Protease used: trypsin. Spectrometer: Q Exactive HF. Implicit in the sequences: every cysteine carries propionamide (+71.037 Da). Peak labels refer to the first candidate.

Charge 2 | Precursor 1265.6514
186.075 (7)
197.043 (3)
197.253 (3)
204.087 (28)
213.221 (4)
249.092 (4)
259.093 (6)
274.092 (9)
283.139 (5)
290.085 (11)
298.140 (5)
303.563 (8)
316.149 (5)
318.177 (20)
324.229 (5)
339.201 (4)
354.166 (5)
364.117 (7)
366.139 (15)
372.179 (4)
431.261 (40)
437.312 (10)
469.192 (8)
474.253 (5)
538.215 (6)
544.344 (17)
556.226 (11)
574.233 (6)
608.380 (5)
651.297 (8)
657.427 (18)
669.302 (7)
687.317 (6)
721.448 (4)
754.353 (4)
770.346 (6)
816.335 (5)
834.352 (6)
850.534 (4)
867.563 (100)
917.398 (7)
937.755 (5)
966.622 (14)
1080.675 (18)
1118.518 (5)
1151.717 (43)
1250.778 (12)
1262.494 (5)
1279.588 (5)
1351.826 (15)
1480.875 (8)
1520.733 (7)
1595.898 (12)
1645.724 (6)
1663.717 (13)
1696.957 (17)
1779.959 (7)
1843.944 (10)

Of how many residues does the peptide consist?
23 amino acid residues.

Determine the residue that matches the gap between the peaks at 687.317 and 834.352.
Spacing 147.035 -> methionine (M) with oxidation, residue mass 147.035.

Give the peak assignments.
y3+ +GNK (318.177) | y4+ +L (431.261) | y5+ +I (544.344) | y6+ +L (657.427) | y8+ +PI (867.563) | y10+ +NV (1080.675) | y11+ +A (1151.717) | y12+ +V (1250.778) | y13+ +T (1351.826) | y14+ +E (1480.875) | y15+ +D (1595.898) | y16+ +T (1696.957) | b2+ +EE (259.093) | b3+ +L (372.179) | b5+ +DS (574.233) | b6+ +L (687.317) | b7+ +M(+15.99) (834.352) | b15+ (1663.717) | y8-NH3+ (850.534) | b3-H2O+ (354.166) | b4-H2O+ (469.192) | b5-H2O+ (556.226) | b6-H2O+ (669.302) | b7-H2O+ (816.335) | b8-H2O+ (917.398) | b11-H2O+ (1262.494) | b15-H2O+ (1645.724) | internal LDS-H2O (298.140) | internal LDS (316.149) | internal PIL (324.229) | internal M(+15.99)TD (364.117) | internal PILI (437.312)

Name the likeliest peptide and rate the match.
EELDSLM(+15.99)TDETVANVPILILGNK
Assignment confidence: 99%

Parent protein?
Small COPII coat GTPase SAR1B (SAR1B, Q3T0T7), residues 113 to 135.

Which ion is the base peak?
m/z 867.563 is identified as y8+, representing the last 8 residues (PILILGNK), charge 1+.

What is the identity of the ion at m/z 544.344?
The signal at m/z 544.344 is annotated y5+: the last 5 residues (ILGNK), charge 1+.